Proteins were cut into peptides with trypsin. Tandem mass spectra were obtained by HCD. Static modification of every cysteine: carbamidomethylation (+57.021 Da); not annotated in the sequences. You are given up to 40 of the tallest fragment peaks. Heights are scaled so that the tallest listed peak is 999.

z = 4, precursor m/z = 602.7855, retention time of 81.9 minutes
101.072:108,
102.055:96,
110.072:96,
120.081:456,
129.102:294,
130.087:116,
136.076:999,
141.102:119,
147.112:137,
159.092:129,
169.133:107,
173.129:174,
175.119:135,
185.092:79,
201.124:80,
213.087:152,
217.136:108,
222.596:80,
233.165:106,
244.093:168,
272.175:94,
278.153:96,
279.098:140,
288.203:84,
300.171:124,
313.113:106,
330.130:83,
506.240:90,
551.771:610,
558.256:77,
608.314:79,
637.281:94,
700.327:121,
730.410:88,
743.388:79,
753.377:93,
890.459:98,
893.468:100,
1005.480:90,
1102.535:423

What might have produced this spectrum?
LWEEAAYDQSLPDFSHIQMK
Confidence: 0.99

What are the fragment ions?
101.072: Imm-Q
102.055: Imm-E
110.072: Imm-H
120.081: Imm-F
129.102: y1-H2O
130.087: y1-NH3
136.076: Imm-Y
147.112: y1
159.092: Imm-W
173.129: int SL-CO
185.092: int PD-CO
201.124: int SL
213.087: int PD
244.093: int DQ
272.175: a2
278.153: y2
279.098: int YD
300.171: b2
330.130: int EEA
551.771: y9++
558.256: b4
608.314: y10++
700.327: b6
743.388: y6
890.459: y7
1005.480: y8
1102.535: y9

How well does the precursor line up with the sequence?
From the calculated m/z, 602.7861, an error of -1.1 ppm follows.

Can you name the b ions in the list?
b2, b4 and b6.

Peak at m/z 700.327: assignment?
That peak, m/z 700.327, is b6: the first 6 residues (LWEEAA), charge 1+.

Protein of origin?
Barttin (BSND, Q8WZ55), residues 101 to 120.